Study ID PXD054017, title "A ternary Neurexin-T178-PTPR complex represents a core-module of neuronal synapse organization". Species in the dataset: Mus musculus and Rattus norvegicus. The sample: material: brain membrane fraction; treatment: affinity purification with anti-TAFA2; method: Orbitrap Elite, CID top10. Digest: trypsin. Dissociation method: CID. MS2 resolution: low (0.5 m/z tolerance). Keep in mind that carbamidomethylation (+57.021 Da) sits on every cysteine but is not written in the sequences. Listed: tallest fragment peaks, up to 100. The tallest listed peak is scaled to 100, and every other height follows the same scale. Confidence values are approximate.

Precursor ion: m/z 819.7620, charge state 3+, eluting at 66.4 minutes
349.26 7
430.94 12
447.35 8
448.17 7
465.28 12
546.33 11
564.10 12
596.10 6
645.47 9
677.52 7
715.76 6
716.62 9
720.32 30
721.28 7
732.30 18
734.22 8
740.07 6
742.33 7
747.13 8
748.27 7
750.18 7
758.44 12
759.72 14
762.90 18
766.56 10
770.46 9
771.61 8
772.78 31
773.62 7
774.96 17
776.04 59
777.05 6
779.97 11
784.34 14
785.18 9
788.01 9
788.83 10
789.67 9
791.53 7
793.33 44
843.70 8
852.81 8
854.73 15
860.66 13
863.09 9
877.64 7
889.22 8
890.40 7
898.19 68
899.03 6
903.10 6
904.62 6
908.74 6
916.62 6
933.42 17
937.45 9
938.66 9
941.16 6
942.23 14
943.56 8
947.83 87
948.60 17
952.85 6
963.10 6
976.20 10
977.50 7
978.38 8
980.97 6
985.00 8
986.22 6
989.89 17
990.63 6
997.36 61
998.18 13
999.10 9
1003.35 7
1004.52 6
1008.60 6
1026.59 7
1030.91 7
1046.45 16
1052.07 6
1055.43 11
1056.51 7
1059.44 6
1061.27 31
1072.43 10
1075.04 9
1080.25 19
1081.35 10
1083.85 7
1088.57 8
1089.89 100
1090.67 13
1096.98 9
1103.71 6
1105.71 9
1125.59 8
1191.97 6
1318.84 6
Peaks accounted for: {"y(3) +TTK": 349.26, "y(7)": 860.66, "y(7)^2": 430.94, "y(9) +AD": 1046.45, "y(10) +G": 1103.71, "y(11)^2 +S": 596.10, "y(12) +Q": 1318.84, "y(13)^2 +L": 716.62, "y(15)^2 +YL": 854.73, "y(16)^2 +S": 898.19, "y(17)^2 +V": 947.83, "y(18)^2 +V": 997.36, "y(19)^2 +Q": 1061.27, "y(20)^2 +G": 1089.89, "b(4)": 465.28, "b(9)": 1026.59, "b(16)^2": 877.64, "b(17)^2 +E": 942.23, "b(19)^2 +IL": 1055.43, "b(20)^2 +T": 1105.71, "b(5)-H2O": 546.33, "b(7)-H2O": 732.30, "b(5) or y(15)-H2O^3": 564.10, "y(14)^2 or y(21)^3": 772.78}
ID: [Formyl]-NHGQVVSYLLQSGADREILTTK
How sure: 85%
Modified residues: formylation on the N-terminus; Molecular formula: C106H173N31O36; Mass error: -0.7 ppm; Backbone bonds with an ion: 16 of 21; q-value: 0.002; Order not shown by the fragments: N1-H2, Y8-L9, A14-D15, T21-K22